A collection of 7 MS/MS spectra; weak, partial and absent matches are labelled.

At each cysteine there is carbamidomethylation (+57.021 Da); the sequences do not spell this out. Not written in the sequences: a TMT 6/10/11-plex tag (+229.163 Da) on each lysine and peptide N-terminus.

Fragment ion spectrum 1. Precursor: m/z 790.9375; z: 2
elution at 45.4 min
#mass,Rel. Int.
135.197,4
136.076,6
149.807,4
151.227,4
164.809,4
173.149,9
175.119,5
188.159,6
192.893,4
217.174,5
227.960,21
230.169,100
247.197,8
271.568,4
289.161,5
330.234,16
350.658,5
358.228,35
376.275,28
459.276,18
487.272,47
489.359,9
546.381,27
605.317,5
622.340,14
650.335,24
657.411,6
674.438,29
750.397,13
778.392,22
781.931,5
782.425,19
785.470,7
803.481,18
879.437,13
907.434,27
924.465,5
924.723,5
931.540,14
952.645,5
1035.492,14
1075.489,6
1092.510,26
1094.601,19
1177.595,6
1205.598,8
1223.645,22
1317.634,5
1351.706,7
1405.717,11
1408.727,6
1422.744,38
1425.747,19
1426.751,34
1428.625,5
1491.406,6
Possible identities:
* QEYQEQGLK (confidence 0.99)
Peak labels:
ion	m/z
y1	376.275
y2	489.359
y3	546.381
y4	674.438
y5	803.481
y6	931.540
y7	1094.601
y8	1223.645
b1	358.228
b2	487.272
b3	650.335
b4	778.392
b5	907.434
b6	1035.492
b7	1092.510
b8	1205.598
y4-NH3	657.411
y5-H2O	785.470
b7-NH3	1075.489
a1	330.234
a2	459.276
a3	622.340
a4	750.397
a5	879.437
a8	1177.595
prec-H2O^2	781.931
prec-NH3^2	782.425
imm(Y)	136.076
tag ion	230.169

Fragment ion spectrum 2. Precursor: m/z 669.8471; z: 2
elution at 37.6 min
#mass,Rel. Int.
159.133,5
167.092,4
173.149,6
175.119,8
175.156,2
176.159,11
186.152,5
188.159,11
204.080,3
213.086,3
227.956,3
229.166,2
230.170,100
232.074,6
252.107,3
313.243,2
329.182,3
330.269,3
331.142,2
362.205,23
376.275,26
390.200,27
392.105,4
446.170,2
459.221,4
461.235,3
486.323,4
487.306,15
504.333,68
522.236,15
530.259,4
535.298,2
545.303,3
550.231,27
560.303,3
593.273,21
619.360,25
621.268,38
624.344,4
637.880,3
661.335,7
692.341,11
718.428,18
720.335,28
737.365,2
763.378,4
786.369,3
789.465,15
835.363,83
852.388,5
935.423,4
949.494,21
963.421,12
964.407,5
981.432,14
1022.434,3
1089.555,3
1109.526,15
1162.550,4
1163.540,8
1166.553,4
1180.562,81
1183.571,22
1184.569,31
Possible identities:
* CCAVDQK (confidence 0.99)
Peak labels:
ion	m/z
y1	376.275
y2	504.333
y3	619.360
y4	718.428
y5	789.465
y6	949.494
b1	390.200
b2	550.231
b3	621.268
b4	720.335
b5	835.363
b6	963.421
y2-H2O	486.323
y2-NH3	487.306
a1	362.205
a2	522.236
a3	593.273
a4	692.341
a6	935.423
prec-NH3^2	661.335
int CA-CO	204.080
int CA	232.074
int CAV	331.142
int CAVD	446.170
tag ion	230.170

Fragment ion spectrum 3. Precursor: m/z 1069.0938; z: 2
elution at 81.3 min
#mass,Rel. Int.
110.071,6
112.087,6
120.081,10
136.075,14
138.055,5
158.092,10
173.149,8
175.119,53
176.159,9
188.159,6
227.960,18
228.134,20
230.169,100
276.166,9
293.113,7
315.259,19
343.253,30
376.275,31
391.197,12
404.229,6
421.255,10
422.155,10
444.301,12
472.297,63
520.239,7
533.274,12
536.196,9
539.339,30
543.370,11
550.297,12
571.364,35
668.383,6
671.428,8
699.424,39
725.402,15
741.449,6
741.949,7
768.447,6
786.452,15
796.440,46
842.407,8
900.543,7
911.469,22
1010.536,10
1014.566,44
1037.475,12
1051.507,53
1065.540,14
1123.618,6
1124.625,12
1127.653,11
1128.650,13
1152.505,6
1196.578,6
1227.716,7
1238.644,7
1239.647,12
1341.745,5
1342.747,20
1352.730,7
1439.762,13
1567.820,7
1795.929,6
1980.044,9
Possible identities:
* LEVQSLDLVDAGEYK (confidence 0.99)
Peak labels:
ion	m/z
y1	376.275
y2	539.339
y3	668.383
y4	725.402
y5	796.440
y6	911.469
y7	1010.536
y8	1123.618
y9	1238.644
b1	343.253
b2	472.297
b3	571.364
b4	699.424
b5	786.452
b7	1014.566
b8	1127.653
b10	1341.745
b5-H2O	768.447
a1	315.259
a2	444.301
a3	543.370
a4	671.428
int VQ	228.134
int EY	293.113
imm(Y)	136.075
tag ion	230.169
b8 M+1	1128.650

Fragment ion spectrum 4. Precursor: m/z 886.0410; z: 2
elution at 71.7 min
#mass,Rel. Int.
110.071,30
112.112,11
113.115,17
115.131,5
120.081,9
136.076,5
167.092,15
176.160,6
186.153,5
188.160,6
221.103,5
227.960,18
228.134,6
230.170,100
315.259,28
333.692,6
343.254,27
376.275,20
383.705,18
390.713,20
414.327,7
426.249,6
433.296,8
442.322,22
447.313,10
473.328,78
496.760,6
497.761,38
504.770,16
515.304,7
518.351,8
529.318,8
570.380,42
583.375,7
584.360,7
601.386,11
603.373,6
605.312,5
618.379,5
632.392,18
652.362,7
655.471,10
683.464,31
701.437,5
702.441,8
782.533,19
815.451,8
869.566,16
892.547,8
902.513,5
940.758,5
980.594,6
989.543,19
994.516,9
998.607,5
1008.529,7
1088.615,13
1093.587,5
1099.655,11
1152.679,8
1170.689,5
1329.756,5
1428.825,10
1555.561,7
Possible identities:
* IVQLVSETAQPK (confidence 0.99)
Peak labels:
ion	m/z
y1	376.275
y2	473.328
y3	601.386
y6	902.513
y7	989.543
y8	1088.615
y10	1329.756
y11	1428.825
b1	343.254
b2	442.322
b3	570.380
b4	683.464
b5	782.533
b6	869.566
b7	998.607
b8	1099.655
b9	1170.689
y3-H2O	583.375
y3-NH3	584.360
b7-H2O	980.594
b9-H2O	1152.679
a1	315.259
a2	414.327
a4	655.471
int VQ	228.134
tag ion	230.170

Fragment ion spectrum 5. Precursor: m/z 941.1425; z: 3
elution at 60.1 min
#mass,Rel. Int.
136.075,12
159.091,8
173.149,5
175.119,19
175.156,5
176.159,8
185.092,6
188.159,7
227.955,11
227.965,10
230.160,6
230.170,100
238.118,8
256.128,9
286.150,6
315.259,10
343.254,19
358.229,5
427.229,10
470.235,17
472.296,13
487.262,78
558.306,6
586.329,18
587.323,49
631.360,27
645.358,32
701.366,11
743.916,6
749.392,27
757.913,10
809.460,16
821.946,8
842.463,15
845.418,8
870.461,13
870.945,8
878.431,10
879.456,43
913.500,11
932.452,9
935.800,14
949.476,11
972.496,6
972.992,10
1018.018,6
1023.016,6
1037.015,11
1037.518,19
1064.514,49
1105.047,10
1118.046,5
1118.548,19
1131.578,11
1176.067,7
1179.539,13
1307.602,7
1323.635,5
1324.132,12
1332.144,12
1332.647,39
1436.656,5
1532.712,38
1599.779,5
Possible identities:
* LEDNSGSKPQQDWEYVPSAGR (confidence 0.99)
Peak labels:
ion	m/z
y1	175.119
y5	487.262
y6	586.329
y7	749.392
y8	878.431
y9	1064.514
y10	1179.539
y11	1307.602
y13	1532.712
y18^2	1118.046
b1	343.254
b2	472.296
b3	587.323
b4	701.366
b6	845.418
b7	932.452
b8^2	645.358
b10^2	757.913
b11^2	821.946
b12^2	879.456
b13^2	972.496
b14^2	1037.015
b15^2	1118.548
y3-NH3	286.150
y5-NH3	470.235
b12-NH3^2	870.945
a1	315.259
int PS	185.092
int PSA-H2O	238.118
int PSA	256.128
imm(Y)	136.075
imm(W)	159.091
tag ion	230.170
b13^2 M+1	972.992
b14^2 M+1	1037.518

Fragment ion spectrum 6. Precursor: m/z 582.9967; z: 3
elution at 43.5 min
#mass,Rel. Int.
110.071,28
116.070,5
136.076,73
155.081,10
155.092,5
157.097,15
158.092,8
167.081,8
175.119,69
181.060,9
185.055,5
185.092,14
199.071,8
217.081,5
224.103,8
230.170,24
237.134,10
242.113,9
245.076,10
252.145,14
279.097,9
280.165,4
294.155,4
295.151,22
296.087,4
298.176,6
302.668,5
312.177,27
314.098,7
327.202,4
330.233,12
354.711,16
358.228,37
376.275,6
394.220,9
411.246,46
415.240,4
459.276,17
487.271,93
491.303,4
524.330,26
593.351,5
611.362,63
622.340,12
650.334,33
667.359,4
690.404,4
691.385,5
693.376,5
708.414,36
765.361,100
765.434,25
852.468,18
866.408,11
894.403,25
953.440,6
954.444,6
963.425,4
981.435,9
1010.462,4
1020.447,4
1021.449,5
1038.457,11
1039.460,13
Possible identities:
* DREQVASAGLDK (confidence 0.50)
* MSRSPRPEEAK as its M+1 isotope (confidence 0.10)
Different peptides fit this precursor.
Peak labels (best match):
ion	m/z
y1	376.275
y2	491.303
y11-NH3^2	693.376
tag ion	230.170

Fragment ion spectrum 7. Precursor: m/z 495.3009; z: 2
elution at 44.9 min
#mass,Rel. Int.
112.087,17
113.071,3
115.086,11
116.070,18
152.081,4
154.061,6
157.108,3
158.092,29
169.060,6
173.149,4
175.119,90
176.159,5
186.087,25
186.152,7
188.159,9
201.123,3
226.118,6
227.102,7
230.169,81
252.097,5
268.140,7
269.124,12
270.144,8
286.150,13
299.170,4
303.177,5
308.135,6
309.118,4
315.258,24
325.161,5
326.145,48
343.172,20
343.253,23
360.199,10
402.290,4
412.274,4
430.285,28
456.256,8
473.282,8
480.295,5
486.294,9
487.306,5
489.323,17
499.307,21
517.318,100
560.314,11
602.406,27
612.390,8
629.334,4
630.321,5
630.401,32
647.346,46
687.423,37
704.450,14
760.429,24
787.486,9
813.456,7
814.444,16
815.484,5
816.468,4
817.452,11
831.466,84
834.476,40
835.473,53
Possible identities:
* LSSIGQR (confidence 0.99)
Peak labels:
ion	m/z
y1	175.119
y2	303.177
y3	360.199
y4	473.282
y5	560.314
y6	647.346
b1	343.253
b2	430.285
b3	517.318
b4	630.401
b5	687.423
b6	815.484
y1-H2O	157.108
y1-NH3	158.092
y2-NH3	286.150
y3-NH3	343.172
y4-NH3	456.256
y6-H2O	629.334
y6-NH3	630.321
b2-H2O	412.274
b3-H2O	499.307
b4-H2O	612.390
a1	315.258
a2	402.290
a3	489.323
a4	602.406
a6	787.486
prec-H2O^2	486.294
int GQ	186.087
int SI	201.123
int IGQ	299.170
imm(R-NH3)	112.087
tag ion	230.169

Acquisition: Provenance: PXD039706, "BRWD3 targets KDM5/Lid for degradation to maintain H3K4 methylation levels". Sample from Drosophila melanogaster. The peptides result from digestion with trypsin. Spectra from Orbitrap Fusion, fragmentation method HCD.